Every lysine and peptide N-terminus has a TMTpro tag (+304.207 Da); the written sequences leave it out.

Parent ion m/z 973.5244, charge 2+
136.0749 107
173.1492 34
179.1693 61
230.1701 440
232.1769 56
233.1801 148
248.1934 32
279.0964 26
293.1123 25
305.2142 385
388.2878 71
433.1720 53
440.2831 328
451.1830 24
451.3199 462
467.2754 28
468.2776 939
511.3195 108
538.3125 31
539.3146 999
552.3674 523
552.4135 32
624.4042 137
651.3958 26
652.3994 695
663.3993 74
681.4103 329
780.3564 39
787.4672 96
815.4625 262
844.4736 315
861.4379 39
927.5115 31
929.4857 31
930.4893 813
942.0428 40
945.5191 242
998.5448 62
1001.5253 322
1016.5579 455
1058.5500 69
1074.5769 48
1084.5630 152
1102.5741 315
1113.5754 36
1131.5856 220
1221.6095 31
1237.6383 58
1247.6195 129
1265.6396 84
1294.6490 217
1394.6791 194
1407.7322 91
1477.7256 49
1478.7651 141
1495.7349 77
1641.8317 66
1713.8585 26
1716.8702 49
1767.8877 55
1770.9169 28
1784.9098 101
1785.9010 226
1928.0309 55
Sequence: YALYDATYETK
Probability correct: 99%
Intensity explained: 84%; Cleavages seen: 10 of 10; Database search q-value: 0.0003; Residues the ladder does not order: none
Interpreted peaks: y1 at 451.32, y2 at 552.37, y3 at 681.41, y4 at 844.47, y5 at 945.52, y6 at 1016.56, y7 at 1131.59, y8 at 1294.65, y9 at 1407.73, y10 at 1478.77, b1 at 468.28, b2 at 539.31, b3 at 652.40, b4 at 815.46, b5 at 930.49, b6 at 1001.53, b7 at 1102.57, b8 at 1265.64, b9 at 1394.68, b10 at 1495.73, y3-H2O at 663.40, y5-H2O at 927.51, y6-H2O at 998.54, y7-H2O at 1113.58, b7-H2O at 1084.56, b8-H2O at 1247.62, b10-H2O at 1477.73, a1 at 440.28, a2 at 511.32, a3 at 624.40, a4 at 787.47, a7 at 1074.58, a8 at 1237.64, internal-YD at 279.10, internal-YE at 293.11, internal-YDAT at 451.18, immonium Y at 136.07, intact tag at 305.21

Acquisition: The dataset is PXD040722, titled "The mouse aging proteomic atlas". The sample comes from Mus musculus. The sample: strain: C57BL/6J; genotype: wild type; mixed in run: ages 6, 15, 24 and 30 months. The digestion used trypsin. MS used: Orbitrap Fusion Lumos.